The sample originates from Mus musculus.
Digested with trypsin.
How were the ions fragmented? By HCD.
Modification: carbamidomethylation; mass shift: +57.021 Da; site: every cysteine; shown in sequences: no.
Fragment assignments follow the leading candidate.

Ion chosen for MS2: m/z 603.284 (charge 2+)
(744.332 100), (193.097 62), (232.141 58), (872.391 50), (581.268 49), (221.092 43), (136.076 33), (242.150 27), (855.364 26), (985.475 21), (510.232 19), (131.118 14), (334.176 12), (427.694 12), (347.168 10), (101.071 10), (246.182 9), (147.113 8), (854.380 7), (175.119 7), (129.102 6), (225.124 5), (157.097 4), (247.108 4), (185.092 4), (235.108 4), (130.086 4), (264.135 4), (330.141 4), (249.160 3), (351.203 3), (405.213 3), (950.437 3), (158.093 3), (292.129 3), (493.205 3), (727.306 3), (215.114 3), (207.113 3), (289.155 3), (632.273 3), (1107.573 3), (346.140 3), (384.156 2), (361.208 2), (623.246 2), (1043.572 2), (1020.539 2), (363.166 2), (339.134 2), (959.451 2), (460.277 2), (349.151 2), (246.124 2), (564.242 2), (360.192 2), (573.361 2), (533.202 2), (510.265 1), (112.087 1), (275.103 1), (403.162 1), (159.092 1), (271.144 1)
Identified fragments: y1 +R (175.119) | y2 +G (232.141) | y3 +D (347.168) | y4 +Y (510.232) | y5 +A (581.268) | y6 +Y (744.332) | y7 +Q (872.391) | y8 +L (985.475) | b2 +GY (221.092) | b3 +L (334.176) | y1-NH3 (158.093) | y2-NH3 (215.114) | y3-NH3 (330.141) | y4-NH3 (493.205) | y5-NH3 (564.242) | y6-NH3 (727.306) | y7-H2O (854.380) | y7-NH3 (855.364) | y7-H2O++ (427.694) | a2 (193.097) | YA-CO internal (207.113) | YA internal (235.108) | LQ internal (242.150) | QY-CO internal (264.135) | QY internal (292.129) | QYA internal (363.166) | YLQ internal (405.213) | Q immonium (101.071) | R-NH3 immonium (112.087) | Y immonium (136.076)
Proposed peptides: {"GYLQYAYDGR": "99%"}
Calculated mass: 1204.5513 Da
Share of listed intensity explained: 84%
Cleavages seen: 8 of 9
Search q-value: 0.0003
Precursor neutral mass: 1204.553 Da
Order not fixed by the main ion series: G1-Y2